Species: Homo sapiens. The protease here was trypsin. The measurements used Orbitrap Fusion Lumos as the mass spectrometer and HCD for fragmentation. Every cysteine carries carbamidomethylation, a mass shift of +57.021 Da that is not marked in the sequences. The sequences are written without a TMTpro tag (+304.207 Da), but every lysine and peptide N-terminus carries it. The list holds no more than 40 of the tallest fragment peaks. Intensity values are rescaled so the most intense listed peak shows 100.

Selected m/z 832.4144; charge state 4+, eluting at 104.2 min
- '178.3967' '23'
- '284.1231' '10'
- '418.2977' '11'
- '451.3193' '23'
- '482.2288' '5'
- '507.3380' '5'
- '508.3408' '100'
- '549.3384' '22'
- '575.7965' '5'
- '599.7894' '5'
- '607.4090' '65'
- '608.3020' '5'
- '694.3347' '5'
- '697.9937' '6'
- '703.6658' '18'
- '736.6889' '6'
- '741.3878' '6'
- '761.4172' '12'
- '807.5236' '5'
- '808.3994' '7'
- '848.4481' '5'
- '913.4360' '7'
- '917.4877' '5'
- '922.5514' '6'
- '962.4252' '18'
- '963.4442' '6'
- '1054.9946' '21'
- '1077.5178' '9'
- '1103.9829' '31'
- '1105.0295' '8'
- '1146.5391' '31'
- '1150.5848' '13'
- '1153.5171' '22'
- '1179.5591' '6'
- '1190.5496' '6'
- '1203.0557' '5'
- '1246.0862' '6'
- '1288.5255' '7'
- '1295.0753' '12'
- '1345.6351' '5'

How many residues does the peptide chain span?
Length: 25 residues.

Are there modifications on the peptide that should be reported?
Yes (phosphorylation on S8).

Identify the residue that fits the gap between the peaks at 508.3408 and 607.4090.
Between the peaks lies a gap of 99.0682, matching valine (V), for which the residue mass is 99.0684.

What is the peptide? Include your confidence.
IMPDSNDS(ph)PPAEREPGEVVDSLVGK - very high, 99%

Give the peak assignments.
int EPG 284.1231 | b1 418.2977 | y1 451.3193 | y2 508.3408 | b2 549.3384 | y3 607.4090 | b4 761.4172 | y5 807.5236 | b5 848.4481 | b14-H3PO4^2 913.4360 | y6 922.5514 | b14^2 962.4252 | b17-H3PO4^2 1054.9946 | b7 1077.5178 | b17^2 1103.9829 | b8-H3PO4 1146.5391 | b18^2 1153.5171 | b19^2 1203.0557 | b21-H2O^2 1295.0753

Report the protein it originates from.
Spindlin-1 (SPIN1, Q9Y657), residues 192 to 216.

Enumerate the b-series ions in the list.
b1, b2, b4, b5, b7, b14, b17, b18 and b19.

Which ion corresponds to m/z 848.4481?
The peak at m/z 848.4481 is the ion b5, which here means the first 5 residues (IMPDS), charge 1+.

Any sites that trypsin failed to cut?
1, namely after R13.